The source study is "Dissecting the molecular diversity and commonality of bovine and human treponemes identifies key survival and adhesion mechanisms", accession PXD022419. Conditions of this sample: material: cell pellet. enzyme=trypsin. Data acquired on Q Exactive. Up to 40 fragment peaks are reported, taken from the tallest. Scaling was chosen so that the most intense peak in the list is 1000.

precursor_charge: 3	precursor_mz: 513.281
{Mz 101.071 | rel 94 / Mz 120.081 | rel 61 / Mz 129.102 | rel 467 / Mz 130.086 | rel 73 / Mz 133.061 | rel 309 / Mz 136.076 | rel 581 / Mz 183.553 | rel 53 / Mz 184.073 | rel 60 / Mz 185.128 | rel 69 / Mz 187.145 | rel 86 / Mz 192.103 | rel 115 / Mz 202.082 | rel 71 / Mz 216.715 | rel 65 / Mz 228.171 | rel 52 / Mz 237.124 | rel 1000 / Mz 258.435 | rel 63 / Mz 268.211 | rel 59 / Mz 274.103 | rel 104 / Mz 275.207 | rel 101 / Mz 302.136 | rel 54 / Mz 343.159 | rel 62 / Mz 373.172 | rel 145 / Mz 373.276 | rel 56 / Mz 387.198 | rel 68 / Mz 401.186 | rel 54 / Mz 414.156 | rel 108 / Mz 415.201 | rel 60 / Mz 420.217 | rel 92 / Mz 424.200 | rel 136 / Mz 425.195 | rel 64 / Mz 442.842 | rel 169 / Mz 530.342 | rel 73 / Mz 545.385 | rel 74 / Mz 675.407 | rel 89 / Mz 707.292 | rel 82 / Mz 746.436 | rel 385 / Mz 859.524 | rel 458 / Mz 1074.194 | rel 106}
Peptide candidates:
* TYGGSNVIASDVVKK (90%)
Theoretical neutral mass: 1536.8148 Da | Matched intensity: 64% | Backbone bonds with an ion: 4 of 14 | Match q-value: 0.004 | Source protein: NAD-dependent epimerase/dehydratase domain-containing protein (HMPREF9195_00877, A0AA87NRU9) | Measured neutral mass: 1536.821 Da | Order not shown by the fragments: T1-V7, S10-V13
Annotated peaks: 237.12 a2, 136.08 imm(Y), 129.10 y1-H2O, 859.52 y8, 746.44 y7, 373.17 int ASDV, 274.10 int ASD, 275.21 y2, 675.41 y6, 130.09 y1-NH3, 202.08 int SN, 185.13 int IA, 184.07 int SN-H2O, 302.14 int SDV, 228.17 int VK